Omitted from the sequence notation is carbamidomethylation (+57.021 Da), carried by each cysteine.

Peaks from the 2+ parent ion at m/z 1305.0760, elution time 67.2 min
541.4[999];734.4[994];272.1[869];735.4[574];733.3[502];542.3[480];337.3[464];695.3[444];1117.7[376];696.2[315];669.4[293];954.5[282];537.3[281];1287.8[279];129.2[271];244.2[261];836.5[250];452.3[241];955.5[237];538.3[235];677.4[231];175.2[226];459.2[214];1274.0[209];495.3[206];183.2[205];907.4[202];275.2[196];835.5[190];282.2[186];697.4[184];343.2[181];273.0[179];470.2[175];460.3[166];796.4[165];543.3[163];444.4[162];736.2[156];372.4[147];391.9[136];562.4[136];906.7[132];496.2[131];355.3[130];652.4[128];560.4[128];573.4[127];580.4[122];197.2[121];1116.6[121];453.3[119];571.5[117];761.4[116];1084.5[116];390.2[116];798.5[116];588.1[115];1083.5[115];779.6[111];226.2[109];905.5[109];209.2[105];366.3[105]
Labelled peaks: 541.4: y5+ | 272.1: y2+ | 542.3: y5+ isotope | 337.3: b3+ | 695.3: b6+ | 669.4: y6+ | 954.5: y9+ | 452.3: b4+ | 677.4: b6-H2O+ | 175.2: y1+ | 343.2: y3+ | 796.4: b7+ | 444.4: y4+ | 562.4: b5-H2O+ | 652.4: y6-NH3+ | 580.4: b5+ | 1083.5: y10+ | 209.2: b2+
Proposed peptides:
1. (-17.03)-QPQDKDTMFAFSM(+15.99)EGNNQPTAPR, 0.75
2. (-17.03)-QPQDKDTM(+15.99)FAFSMEGNNQPTAPR, 0.25
Same sequence; the site is what is uncertain.
Observed mass: 2608.137 Da

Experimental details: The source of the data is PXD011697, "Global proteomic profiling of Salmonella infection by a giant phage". Source species: Salmonella phage SPN3US. Recorded for this sample: material: cells; medium: M9CA medium with glucose. For digestion, trypsin was used. Recorded on Orbitrap Fusion Lumos. Fragment masses are of low resolution, good to about 0.5 m/z.